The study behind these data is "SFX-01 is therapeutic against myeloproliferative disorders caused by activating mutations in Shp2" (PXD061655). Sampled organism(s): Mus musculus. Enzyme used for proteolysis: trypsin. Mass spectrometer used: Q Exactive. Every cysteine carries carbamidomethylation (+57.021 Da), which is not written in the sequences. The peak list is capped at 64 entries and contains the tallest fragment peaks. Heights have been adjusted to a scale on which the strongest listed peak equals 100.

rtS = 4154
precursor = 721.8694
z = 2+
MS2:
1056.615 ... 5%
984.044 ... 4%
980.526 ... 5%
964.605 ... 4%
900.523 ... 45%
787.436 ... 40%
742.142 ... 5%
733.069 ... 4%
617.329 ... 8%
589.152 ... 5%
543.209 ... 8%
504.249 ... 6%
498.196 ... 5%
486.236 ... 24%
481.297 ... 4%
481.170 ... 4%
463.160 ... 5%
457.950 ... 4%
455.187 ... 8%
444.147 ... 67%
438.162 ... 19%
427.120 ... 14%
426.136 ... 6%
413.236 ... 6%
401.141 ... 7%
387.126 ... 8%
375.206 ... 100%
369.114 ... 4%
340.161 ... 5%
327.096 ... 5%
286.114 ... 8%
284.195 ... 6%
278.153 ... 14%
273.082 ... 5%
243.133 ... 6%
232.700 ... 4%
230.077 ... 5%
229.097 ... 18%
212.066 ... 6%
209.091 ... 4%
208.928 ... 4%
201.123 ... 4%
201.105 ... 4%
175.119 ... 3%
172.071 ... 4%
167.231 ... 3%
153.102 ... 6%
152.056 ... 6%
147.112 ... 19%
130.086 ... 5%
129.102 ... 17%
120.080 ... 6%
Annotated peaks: 147.112 y1; 278.153 y2; 375.206 y3; 504.249 y4; 617.329 y5; 787.436 y7; 900.523 y8; 1056.615 y10; 273.082 b2; 387.126 b3; 444.147 b4; 543.209 b5; 129.102 y1-18; 130.086 y1-17; 486.236 y4-18; 369.114 b3-18; 426.136 b4-18; 427.120 b4-17; 172.071 int NG; 243.133 int LE; 284.195 int IGL; 286.114 int NNG; 413.236 int GLLE
Peptide matches:
1) [+43.0058]-DNNGVIGLLEPMK (70%)